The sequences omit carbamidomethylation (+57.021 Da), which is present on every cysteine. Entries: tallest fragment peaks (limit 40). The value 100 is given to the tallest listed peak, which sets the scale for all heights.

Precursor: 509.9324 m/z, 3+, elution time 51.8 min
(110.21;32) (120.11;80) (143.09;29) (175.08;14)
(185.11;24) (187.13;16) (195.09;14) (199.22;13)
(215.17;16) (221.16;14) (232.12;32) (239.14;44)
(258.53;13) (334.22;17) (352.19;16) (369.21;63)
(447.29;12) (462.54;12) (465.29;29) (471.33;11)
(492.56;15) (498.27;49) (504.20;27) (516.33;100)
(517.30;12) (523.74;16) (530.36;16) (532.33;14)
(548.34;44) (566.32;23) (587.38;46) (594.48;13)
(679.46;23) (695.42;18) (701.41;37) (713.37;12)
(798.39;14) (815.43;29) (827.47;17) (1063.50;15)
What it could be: {"HTLITFNNAFHGR": 0.99}
Theoretical neutral mass: 1526.7742 Da; Backbone bonds with an ion: 11 of 12; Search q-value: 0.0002; Protein: Acetylornithine aminotransferase (argD, A0A147JA06); Position in protein: 121-133; Order taken from the database: H1-T2
Peak annotations: {"imm. H": 110.21, "imm. F": 120.11, "y1": 175.08, "y3²⁺": 185.11, "y2-NH3": 215.17, "b2-H2O": 221.16, "y2": 232.12, "b2": 239.14, "b3-H2O": 334.22, "b3": 352.19, "y3": 369.21, "b4-H2O": 447.29, "b4": 465.29, "b8²⁺": 471.33, "y4-H2O": 498.27, "prec-H2O³⁺": 504.20, "y4": 516.33, "y4 M+1": 517.30, "y9-NH3²⁺ or y9-H2O²⁺": 523.74, "y9²⁺": 532.33, "b5-H2O": 548.34, "b5": 566.32, "y5": 587.38, "b6-H2O": 695.42, "y6": 701.41, "b6": 713.37, "y7-NH3": 798.39, "y7": 815.43, "b7": 827.47, "y9": 1063.50}

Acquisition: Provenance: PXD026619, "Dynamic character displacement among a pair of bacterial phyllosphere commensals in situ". Species in the dataset: Rhizobium sp. Leaf68 and Sphingomonas sp. Leaf257. Protein cleavage by trypsin. Instrument = Orbitrap Fusion; fragmentation = HCD. Fragments were measured at unit resolution, so match them within 0.5 m/z.